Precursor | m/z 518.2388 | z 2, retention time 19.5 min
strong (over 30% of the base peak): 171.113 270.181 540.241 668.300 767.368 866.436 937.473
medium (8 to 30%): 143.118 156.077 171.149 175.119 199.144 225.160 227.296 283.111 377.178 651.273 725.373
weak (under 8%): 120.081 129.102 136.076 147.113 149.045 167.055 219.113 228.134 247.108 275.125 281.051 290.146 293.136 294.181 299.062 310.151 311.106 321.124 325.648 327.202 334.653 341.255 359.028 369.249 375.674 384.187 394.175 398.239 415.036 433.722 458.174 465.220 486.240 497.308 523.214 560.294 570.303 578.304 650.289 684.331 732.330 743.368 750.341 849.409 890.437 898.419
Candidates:
#1 M[+15.9949]YFLTAHH (0.75)
Measured neutral mass: 1034.463 Da
Peak labels: 156.077 -> y1 | 293.136 -> y2 | 465.220 -> y4 | 578.304 -> y5 | 725.373 -> y6 | 311.106 -> b2 | 458.174 -> b3 | 275.125 -> y2-H2O | 560.294 -> y5-H2O | 247.108 -> b2-CH4SO | 394.175 -> b3-CH4SO | 283.111 -> a2 | 486.240 -> p-CH4SO++ | 120.081 -> Imm-F | 136.076 -> Imm-Y

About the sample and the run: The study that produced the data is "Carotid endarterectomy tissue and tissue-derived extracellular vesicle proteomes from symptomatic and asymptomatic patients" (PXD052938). Source organism: Homo sapiens. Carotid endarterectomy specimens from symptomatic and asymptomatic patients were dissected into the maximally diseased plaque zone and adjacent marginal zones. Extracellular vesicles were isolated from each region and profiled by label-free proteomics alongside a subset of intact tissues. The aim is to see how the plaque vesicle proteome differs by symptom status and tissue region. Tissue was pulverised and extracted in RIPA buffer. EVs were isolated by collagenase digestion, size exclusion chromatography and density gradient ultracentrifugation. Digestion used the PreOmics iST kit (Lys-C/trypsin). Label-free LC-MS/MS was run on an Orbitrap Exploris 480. Digestion protease: trypsin. Spectra from Orbitrap Exploris 480, fragmentation method HCD.